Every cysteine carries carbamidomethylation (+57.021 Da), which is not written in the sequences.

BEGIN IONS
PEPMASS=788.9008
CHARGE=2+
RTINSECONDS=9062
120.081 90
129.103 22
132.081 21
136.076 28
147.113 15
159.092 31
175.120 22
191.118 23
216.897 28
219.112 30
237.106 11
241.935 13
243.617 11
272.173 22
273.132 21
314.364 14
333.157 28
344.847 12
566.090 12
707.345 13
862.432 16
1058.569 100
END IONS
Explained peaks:
175.120,y(1)
1058.569,y(9)
219.112,b(2)
333.157,b(3)
191.118,a(2)
120.081,immonium F
159.092,immonium W
Candidate sequences:
1) FANWPVNIEMISR [highly likely]
Molecular formula: C72H109N19O19S | Precursor error: +0.2 ppm | Bond coverage: 4 of 12 | Order not fixed by the main ion series: F1-A2, P5-S12

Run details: Species listed for the study: Candida albicans and Proteus mirabilis HI4320. Conditions of this sample: strain: HI4320; medium: KBM cell culture medium; treatment: none (unconditioned medium); time: 5 h. The protein sample was treated with trypsin for digestion. The peptides were measured on Q Exactive HF.